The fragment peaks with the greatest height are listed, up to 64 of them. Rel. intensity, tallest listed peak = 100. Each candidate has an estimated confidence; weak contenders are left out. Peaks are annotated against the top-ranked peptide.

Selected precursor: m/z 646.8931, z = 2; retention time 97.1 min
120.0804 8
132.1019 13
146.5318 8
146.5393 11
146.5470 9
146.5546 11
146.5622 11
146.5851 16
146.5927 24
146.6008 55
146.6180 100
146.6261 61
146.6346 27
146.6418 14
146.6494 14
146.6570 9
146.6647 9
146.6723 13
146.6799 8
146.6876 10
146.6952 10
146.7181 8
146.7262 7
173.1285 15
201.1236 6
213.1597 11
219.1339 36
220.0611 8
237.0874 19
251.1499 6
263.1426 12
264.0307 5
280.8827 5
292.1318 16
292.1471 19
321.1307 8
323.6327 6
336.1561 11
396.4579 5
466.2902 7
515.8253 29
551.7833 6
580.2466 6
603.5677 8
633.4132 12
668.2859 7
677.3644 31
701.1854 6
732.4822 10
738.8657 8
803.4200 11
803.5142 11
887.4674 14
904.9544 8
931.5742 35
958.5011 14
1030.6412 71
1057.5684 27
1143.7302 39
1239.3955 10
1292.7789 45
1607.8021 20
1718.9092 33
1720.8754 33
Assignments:
* 263.1426 = y2 +LM
* 213.1597 = b2 +VL
* 633.4132 = b6
* 732.4822 = b7 +V
* 803.5142 = b8 +A
* 931.5742 = b9 +Q
* 466.2902 = b9^2+
* 1030.6412 = b10 +V
* 515.8253 = b10^2+
* 1143.7302 = b11 +L
* 1292.7789 = precursor
Proposed sequence: VLLLGHVAQVLM
Confidence: near certain
Modifications: none; Chemical formula: C60H105N15O14S; Monoisotopic mass: 1291.7686 Da; Error: +2.3 ppm; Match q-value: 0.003; Source protein: Alpha-N-acetylgalactosaminidase (NAGA, P17050); Location: 6-17

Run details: The specimen is from Homo sapiens. Recorded for this sample: run type: fraction series; strain: SK-N-MC expressing HLA-A*02:01; material: cells; health: Ewing sarcoma; treatment: untreated; extract: HLA class I peptides (bb7.2 immunoprecipitation); fraction: 6. The analysis was done without digesting the sample with a protease. Measured on Orbitrap Fusion.